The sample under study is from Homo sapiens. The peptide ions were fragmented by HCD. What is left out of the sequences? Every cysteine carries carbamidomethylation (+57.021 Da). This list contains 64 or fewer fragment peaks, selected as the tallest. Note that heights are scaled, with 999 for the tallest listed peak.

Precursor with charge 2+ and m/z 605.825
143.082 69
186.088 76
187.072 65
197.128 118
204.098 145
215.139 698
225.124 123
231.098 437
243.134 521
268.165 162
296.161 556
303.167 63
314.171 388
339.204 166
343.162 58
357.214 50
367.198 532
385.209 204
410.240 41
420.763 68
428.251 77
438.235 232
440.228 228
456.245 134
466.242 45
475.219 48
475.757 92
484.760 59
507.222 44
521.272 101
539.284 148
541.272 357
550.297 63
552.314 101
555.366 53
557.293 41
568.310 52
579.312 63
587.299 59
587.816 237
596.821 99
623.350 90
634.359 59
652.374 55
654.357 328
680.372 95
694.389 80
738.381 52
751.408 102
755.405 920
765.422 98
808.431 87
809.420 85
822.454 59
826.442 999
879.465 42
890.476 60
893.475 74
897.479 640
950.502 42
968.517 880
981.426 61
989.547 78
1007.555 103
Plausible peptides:
  ELAAATLTHVQG: 99%
Formula: C52H87N15O18; Bonds covered: 10 of 11; Protein match: ADP-ribosylation factor-like protein 4D (ARL4D, P49703); Position in protein: 156-167; Organism: Homo sapiens; Observed mass: 1209.635 Da; Order not fixed by the main ion series: E1-L2
Marked peaks: 204.098 [y(2)], 303.167 [y(3)], 440.228 [y(4)], 541.272 [y(5)], 654.357 [y(6)], 755.405 [y(7)], 826.442 [y(8)], 897.479 [y(9)], 968.517 [y(10)], 484.760 [y(10)^2], 243.134 [b(2)], 314.171 [b(3)], 385.209 [b(4)], 456.245 [b(5)], 557.293 [b(6)], 1007.555 [b(10)], 568.310 [b(11)^2], 186.088 [y(2)-H2O], 187.072 [y(2)-NH3], 738.381 [y(7)-NH3], 808.431 [y(8)-H2O], 809.420 [y(8)-NH3], 879.465 [y(9)-H2O], 950.502 [y(10)-H2O], 475.757 [y(10)-H2O^2], 225.124 [b(2)-H2O], 296.161 [b(3)-H2O], 367.198 [b(4)-H2O], 438.235 [b(5)-H2O], 539.284 [b(6)-H2O], 890.476 [b(9)-H2O], 989.547 [b(10)-H2O], 215.139 [a(2)], 357.214 [a(4)], 428.251 [a(5)], 596.821 [prec-H2O^2], 143.082 [AA internal], 466.242 [THVQ internal]